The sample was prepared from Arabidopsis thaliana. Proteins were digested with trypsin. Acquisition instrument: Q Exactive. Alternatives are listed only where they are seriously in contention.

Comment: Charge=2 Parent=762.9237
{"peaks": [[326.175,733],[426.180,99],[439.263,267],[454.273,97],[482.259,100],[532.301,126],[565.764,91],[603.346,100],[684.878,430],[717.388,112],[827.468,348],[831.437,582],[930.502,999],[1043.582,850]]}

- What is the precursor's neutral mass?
  Evaluating 2 × (m/z − 1.00728) gives 1523.833 Da.

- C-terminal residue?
  K, lysine.

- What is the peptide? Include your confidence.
  GVPDIIVNNAGTINK (99%)

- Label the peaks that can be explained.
  482.259 = b5; 532.301 = y5; 603.346 = y6; 684.878 = y13++; 717.388 = y7; 831.437 = y8; 930.502 = y9; 1043.582 = y10

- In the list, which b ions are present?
  b5.

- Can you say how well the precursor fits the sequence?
  The computed m/z is 762.9227; the error is therefore +1.4 ppm.

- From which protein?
  NADPH-dependent pterin aldehyde reductase (At1g10310, Q9SY73), residues 92 to 106 (other genes whose proteins hold it: 1).

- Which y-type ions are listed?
  y5, y6, y7, y8, y9, y10 and y13.